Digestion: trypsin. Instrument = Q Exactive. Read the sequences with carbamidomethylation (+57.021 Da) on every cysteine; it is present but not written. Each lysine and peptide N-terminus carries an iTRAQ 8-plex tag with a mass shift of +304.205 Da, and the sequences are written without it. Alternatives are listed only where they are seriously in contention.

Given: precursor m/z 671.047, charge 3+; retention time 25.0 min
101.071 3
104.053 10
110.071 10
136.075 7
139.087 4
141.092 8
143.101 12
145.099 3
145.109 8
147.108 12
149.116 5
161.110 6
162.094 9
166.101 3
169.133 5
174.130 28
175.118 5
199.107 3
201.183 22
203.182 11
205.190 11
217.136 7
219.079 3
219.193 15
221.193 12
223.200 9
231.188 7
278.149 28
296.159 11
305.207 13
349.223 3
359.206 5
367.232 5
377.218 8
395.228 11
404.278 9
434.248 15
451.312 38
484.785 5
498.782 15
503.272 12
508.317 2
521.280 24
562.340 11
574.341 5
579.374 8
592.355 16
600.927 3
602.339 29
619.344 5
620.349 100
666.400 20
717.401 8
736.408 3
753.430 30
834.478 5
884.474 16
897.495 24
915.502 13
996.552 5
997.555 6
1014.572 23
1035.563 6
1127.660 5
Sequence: ESVPPSIIMSSQK
How sure: 99%
Molecular formula: C74[13C]14H151N21[15N]2O27S
Calculated mass: 2010.1281 Da
Cleavages seen: 10 of 12
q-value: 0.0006
Precursor neutral mass: 2010.119 Da
Residues the ladder does not order: P5-I7
Fragment matches: 620.35: b3+, 451.31: y1+, 753.43: y4+, 602.34: b3-H2O+, 521.28: b2+, 1014.57: b7+, 666.40: y3+, 592.36: a3+, 884.47: y5+, 434.25: b1+, 305.21: cleaved tag, 503.27: b2-H2O+, 562.34: y2-NH3+, 395.23: int(PPSI), 104.05: M immonium, 717.40: b4+, 579.37: y2+, 377.22: y4++, 997.56: y6+, 1127.66: b8+, 996.55: b7-H2O+, 101.07: Q immonium, 219.08: int(MS), 736.41: y4-NH3+